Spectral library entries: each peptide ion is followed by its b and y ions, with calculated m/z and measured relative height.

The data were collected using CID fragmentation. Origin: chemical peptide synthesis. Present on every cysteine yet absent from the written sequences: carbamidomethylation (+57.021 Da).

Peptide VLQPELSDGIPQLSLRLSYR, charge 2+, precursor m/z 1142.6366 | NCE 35
338.182	2	y2+
341.218	1	b3+
425.214	1	y3+
438.271	1	b4+
538.298	4	y4+
567.314	1	b5+
616.859	7	y10++
673.401	1	y11++
680.398	3	b6+
694.399	3	y5+
701.912	100	y12++
759.425	2	y13++
767.430	1	b7+
802.941	1	y14++
807.484	1	y6+
859.483	16	y15++
882.457	9	b8+
894.516	2	y7+
930.533	1	b17++
939.478	2	b9+
972.531	11	y17++
974.049	3	b18++
1007.600	4	y8+
1036.560	4	y18++
1052.562	4	b10+
1055.581	1	b19++
1093.102	3	y19++
1135.658	1	y9+
1149.615	1	b11+
1232.711	9	y10+
1277.674	1	b12+
1345.795	1	y11+
1390.758	1	b13+
1402.817	39	y12+
1477.790	1	b14+
1517.844	1	y13+
1590.874	1	b15+
1717.960	1	y15+
1746.975	2	b16+
1847.002	1	y16+
1860.059	1	b17+

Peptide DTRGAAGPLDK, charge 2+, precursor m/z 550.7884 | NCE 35
217.082	1	b2+
251.124	1	b5++
262.140	4	y2+
286.643	1	b6++
315.154	1	b7++
363.680	1	b8++
364.701	1	y8++
373.183	1	b3+
375.224	1	y3+
420.222	1	b9++
430.204	1	b4+
442.751	1	y9++
472.277	2	y4+
477.736	1	b10++
493.275	100	y10++
501.242	1	b5+
529.298	2	y5+
572.279	3	b6+
600.335	1	y6+
629.300	3	b7+
671.372	1	y7+
726.353	1	b8+
728.394	2	y8+
839.437	9	b9+
884.495	1	y9+
954.464	8	b10+
985.543	1	y10+

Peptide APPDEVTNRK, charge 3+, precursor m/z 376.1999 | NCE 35
147.113	1	y1+
152.111	1	y2++
169.097	6	b2+
259.656	1	y4++
266.150	1	b3+
303.214	1	y2+
309.190	2	y5++
381.177	1	b4+
417.257	8	y3+
431.225	1	y7++
479.751	100	y8++
490.743	1	b9++
510.219	1	b5+
518.305	1	y4+
528.278	8	y9++
609.288	1	b6+
617.373	1	y5+
746.416	1	y6+
861.442	1	y7+

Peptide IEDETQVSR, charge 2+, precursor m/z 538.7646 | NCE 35
175.119	2	y1+
243.134	31	b2+
245.143	2	y4++
262.151	15	y2+
295.666	1	y5++
358.161	7	b3+
360.188	1	y6++
361.219	12	y3+
417.701	1	y7++
482.223	3	y8++
487.203	7	b4+
489.278	10	y4+
588.251	3	b5+
590.326	17	y5+
716.310	5	b6+
719.368	9	y6+
815.378	9	b7+
834.395	100	y7+
902.410	2	b8+
963.438	10	y8+

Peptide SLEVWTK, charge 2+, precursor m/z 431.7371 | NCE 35
147.113	1	y1+
201.123	28	b2+
248.160	2	y2+
330.166	7	b3+
331.679	1	y5++
388.221	2	y6++
434.240	1	y3+
533.308	17	y4+
615.314	1	b5+
662.351	100	y5+
716.361	2	b6+
775.435	1	y6+

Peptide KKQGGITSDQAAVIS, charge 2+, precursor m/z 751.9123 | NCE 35
219.134	1	y2+
257.197	1	b2+
318.202	1	y3+
357.219	1	b7++
385.256	1	b3+
389.239	1	y4+
442.277	1	b4+
458.248	1	b9++
460.277	1	y5+
499.299	1	b5+
522.278	1	b10++
557.796	2	b11++
588.335	2	y6+
593.315	11	b12++
612.383	6	b6+
642.849	73	b13++
687.865	2	y14++
699.391	100	b14++
703.362	1	y7+
713.430	3	b7+
790.394	1	y8+
800.462	1	b8+
891.442	1	y9+
915.489	6	b9+
1004.526	1	y10+
1043.548	2	b10+
1061.547	1	y11+
1114.585	2	b11+
1118.569	1	y12+
1185.622	3	b12+
1246.627	1	y13+
1284.691	2	b13+
1374.722	1	y14+

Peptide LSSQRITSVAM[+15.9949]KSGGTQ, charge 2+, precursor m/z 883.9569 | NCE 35
305.146	1	y3+
362.167	1	y4+
398.187	1	y8++
416.214	2	b4+
437.243	3	b8++
449.199	11	y5+
486.777	3	b9++
491.237	2	y10++
522.296	2	b10++
572.315	22	b5+
577.294	25	y6+
598.303	1	y12++
676.354	4	y13++
685.399	36	b6+
703.377	29	b13++
724.329	20	y7+
740.383	7	y14++
760.398	12	b15++
783.899	19	y15++
786.447	37	b7+
795.367	48	y8+
810.922	61	b16++
827.415	21	y16++
873.479	7	b8+
894.435	2	y9+
972.547	100	b9+
981.467	19	y10+
1043.584	72	b10+
1082.515	10	y11+
1190.620	42	b11+
1195.599	8	y12+
1318.715	48	b12+
1351.700	2	y13+
1405.747	4	b13+
1462.768	1	b14+
1519.790	1	b15+
1566.790	1	y15+
1620.837	2	b16+

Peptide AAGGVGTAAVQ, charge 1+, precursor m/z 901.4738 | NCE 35
257.124	1	b4+
356.193	1	b5+
388.219	1	y4+
413.214	1	b6+
489.267	2	y5+
514.262	5	b7+
546.288	4	y6+
585.299	12	b8+
645.357	2	y7+
656.336	31	b9+
702.378	2	y8+
755.405	100	b10+
759.400	9	y9+
830.437	1	y10+

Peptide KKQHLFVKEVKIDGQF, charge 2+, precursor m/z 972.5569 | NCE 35
294.145	1	y2+
351.166	1	y3+
385.256	2	b3+
466.193	1	y4+
468.245	1	y8++
505.319	1	b8++
522.315	4	b4+
532.293	1	y9++
569.840	1	b9++
579.277	3	y5+
619.374	3	b10++
635.399	10	b5+
655.361	1	y11++
683.422	5	b11++
707.372	17	y6+
711.903	1	y12++
739.964	15	b12++
780.433	3	y13++
782.467	9	b6+
797.477	100	b13++
806.441	11	y7+
825.988	17	b14++
844.462	9	y14++
881.536	35	b7+
890.017	73	b15++
908.509	22	y15++
935.483	10	y8+
1009.631	8	b8+
1063.578	15	y9+
1138.673	8	b9+
1162.647	10	y10+
1237.742	19	b10+
1309.715	16	y11+
1365.837	7	b11+
1422.799	5	y12+
1478.921	3	b12+
1559.858	6	y13+
1593.948	1	b13+
1650.969	1	b14+
1687.917	1	y14+
1816.012	1	y15+

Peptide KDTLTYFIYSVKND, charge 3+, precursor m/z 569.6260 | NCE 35
173.092	1	b3++
238.129	1	y4++
244.129	1	b2+
248.088	16	y2+
280.158	1	b5++
281.645	4	y5++
345.177	2	b3+
361.690	2	b6++
363.177	49	y6++
376.183	27	y3+
419.719	12	y7++
435.224	25	b7++
458.261	9	b4+
475.251	35	y4+
491.766	43	b8++
493.253	10	y8++
559.309	16	b5+
562.283	55	y5+
573.297	1	b9++
616.814	31	b10++
625.309	3	y10++
666.348	25	b11++
681.851	1	y11++
722.372	22	b6+
725.346	100	y6+
730.395	60	b12++
732.374	3	y12++
787.417	56	b13++
838.430	10	y7+
869.440	62	b7+
982.524	45	b8+
985.499	1	y8+
1145.588	3	b9+
1148.562	1	y9+
1232.620	1	b10+
1249.610	1	y10+
1331.688	9	b11+

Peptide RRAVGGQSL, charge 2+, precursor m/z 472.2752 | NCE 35
132.102	1	y1+
219.134	27	y2+
242.161	2	b4++
299.183	11	b6++
313.210	10	b2+
347.193	3	y3+
363.212	40	b7++
384.247	21	b3+
394.225	2	y8++
404.214	1	y4+
406.728	100	b8++
461.235	2	y5+
483.315	2	b4+
540.336	1	b5+
560.304	4	y6+
597.358	7	b6+
631.341	6	y7+
725.417	3	b7+
787.442	6	y8+
812.449	1	b8+

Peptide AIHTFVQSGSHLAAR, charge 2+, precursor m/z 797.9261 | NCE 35
246.156	2	y2+
317.193	6	y3+
322.187	10	b3+
356.198	1	y7++
399.219	1	b7++
423.235	11	b4+
430.277	6	y4+
471.246	1	b9++
513.278	1	y10++
567.336	15	y5+
570.303	14	b5+
583.291	1	b11++
586.812	2	y11++
637.336	12	y12++
639.833	1	b12++
654.368	9	y6+
669.372	24	b6+
675.352	4	b13++
705.865	100	y13++
710.870	3	b14++
711.390	29	y7+
762.408	9	y14++
884.462	11	b8+
926.480	57	y9+
941.484	3	b9+
1025.549	62	y10+
1028.516	6	b10+
1165.575	5	b11+
1172.617	42	y11+
1273.665	32	y12+
1278.659	9	b12+
1349.696	7	b13+
1410.724	1	y13+
1420.733	10	b14+

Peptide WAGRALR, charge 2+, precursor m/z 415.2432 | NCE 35
175.119	80	y1+
258.124	21	b2+
258.174	21	y4++
271.645	3	b5++
286.685	14	y5++
288.203	8	y2+
315.145	5	b3+
322.204	28	y6++
328.187	4	b6++
359.240	27	y3+
471.246	16	b4+
515.341	3	y4+
542.283	11	b5+
572.363	19	y5+
643.400	8	y6+
655.367	100	b6+

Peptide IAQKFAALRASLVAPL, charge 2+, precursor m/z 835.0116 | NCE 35
300.192	7	y3+
313.187	3	b3+
399.260	1	y4+
422.258	1	b8++
441.282	2	b4+
470.303	1	y9++
500.309	2	b9++
505.821	1	y10++
512.344	2	y5+
535.827	2	b10++
541.340	1	y11++
579.343	4	b11++
588.350	6	b5+
599.376	3	y6+
614.874	4	y12++
635.885	15	b12++
659.388	9	b6+
670.413	3	y7+
678.922	3	y13++
685.419	86	b13++
720.938	100	b14++
730.425	7	b7+
742.951	4	y14++
769.464	23	b15++
778.470	6	y15++
826.515	6	y8+
843.509	3	b8+
939.599	7	y9+
999.610	10	b9+
1010.636	10	y10+
1070.647	9	b10+
1081.673	14	y11+
1157.679	11	b11+
1228.741	14	y12+
1270.763	11	b12+
1356.836	2	y13+
1369.831	33	b13+
1440.869	46	b14+
1484.895	1	y14+
1537.921	1	b15+
1555.932	1	y15+